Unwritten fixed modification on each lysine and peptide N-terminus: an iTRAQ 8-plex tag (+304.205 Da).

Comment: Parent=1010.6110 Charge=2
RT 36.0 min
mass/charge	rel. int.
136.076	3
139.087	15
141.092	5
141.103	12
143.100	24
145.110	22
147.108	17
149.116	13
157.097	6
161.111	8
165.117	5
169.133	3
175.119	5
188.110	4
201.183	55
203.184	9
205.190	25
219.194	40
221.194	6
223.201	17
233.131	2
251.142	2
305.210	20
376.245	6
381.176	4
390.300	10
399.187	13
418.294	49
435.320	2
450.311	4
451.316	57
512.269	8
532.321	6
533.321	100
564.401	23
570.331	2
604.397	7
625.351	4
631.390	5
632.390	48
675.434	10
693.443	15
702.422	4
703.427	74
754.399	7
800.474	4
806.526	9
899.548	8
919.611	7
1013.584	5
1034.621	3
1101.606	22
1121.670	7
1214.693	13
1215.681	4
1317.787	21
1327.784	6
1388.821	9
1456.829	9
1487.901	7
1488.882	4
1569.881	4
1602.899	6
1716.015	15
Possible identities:
1) LDVAPVSDIIEIK (99%)
Chemical formula: C78[13C]14H158N20[15N]2O27 | Monoisotopic mass: 2019.2077 Da | Precursor mass error: -0.1 ppm | Explained intensity: 61% | Cleavages seen: 11 of 12 | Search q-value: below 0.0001 | Species: Acanthochromis polyacanthus
Peak labels:
305.210: whole tag
390.300: a1
399.187: internal PVSD
418.294: b1
451.316: y1
512.269: internal PVSDI
533.321: b2
564.401: y2
604.397: a3
625.351: internal PVSDII
632.390: b3
675.434: y3-H2O
693.443: y3
703.427: b4
800.474: b5
806.526: y4
899.548: b6
919.611: y5
1101.606: b8
1121.670: y7
1214.693: b9
1317.787: y9
1327.784: b10
1388.821: y10
1456.829: b11
1487.901: y11
1569.881: b12
1602.899: y12

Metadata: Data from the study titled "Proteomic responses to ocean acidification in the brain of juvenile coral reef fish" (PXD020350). The sample was obtained from Acanthochromis polyacanthus. Recorded for this sample: material: whole brain; time: juvenile, 5 weeks old; extract: protein, tryptic peptides, SCX fractionated; mixed channels: control and elevated CO2 (short-term, long-term, inter-generational) for sensitive and tolerant parental phenotypes. Protease: trypsin. Acquisition instrument: Q Exactive HF.